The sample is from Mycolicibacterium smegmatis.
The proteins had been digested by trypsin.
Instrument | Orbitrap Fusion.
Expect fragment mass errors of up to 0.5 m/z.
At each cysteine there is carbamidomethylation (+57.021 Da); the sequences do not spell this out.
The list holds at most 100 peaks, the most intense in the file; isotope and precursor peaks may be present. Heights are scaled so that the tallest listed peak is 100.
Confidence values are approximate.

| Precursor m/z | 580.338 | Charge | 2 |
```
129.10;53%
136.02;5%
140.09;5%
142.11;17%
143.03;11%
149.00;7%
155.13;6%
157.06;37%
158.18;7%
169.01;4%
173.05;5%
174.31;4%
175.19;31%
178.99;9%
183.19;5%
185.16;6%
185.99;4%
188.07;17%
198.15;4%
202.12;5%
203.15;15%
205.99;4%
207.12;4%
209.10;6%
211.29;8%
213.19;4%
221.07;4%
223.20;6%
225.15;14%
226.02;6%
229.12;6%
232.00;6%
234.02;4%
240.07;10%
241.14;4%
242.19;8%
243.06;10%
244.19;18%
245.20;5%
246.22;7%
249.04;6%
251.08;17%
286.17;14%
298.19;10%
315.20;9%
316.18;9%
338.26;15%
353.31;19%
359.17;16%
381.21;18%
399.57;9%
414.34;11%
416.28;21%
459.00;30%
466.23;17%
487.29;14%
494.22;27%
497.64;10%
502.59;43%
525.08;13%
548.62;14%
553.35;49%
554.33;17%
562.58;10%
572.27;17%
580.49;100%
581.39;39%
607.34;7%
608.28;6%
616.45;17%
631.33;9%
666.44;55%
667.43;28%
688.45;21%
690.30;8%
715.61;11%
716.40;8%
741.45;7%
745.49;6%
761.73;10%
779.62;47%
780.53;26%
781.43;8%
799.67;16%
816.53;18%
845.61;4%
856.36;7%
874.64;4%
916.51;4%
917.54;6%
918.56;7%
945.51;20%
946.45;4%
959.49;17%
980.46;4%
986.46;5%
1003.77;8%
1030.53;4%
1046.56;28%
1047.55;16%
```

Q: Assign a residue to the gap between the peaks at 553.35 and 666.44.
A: They sit 113.09 apart, and that matches leucine or isoleucine (L/I) (residue mass 113.08).

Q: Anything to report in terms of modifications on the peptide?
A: Nope.

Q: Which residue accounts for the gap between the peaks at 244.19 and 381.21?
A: Taking the difference yields 137.02, in agreement with histidine (H), residue mass 137.06.

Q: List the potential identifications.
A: GVSHLLHAVAR, probability 99%

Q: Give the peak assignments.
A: 175.19: y1+; 246.22: y2+; 416.28: y4+; 553.35: y5+; 666.44: y6+; 779.62: y7+; 916.51: y8+; 459.00: y8++; 502.59: y9++; 157.06: b2+; 244.19: b3+; 381.21: b4+; 494.22: b5+; 607.34: b6+; 229.12: y2-NH3+; 129.10: a2+; 554.33: y5+ 13C; 667.43: y6+ 13C; 780.53: y7+ 13C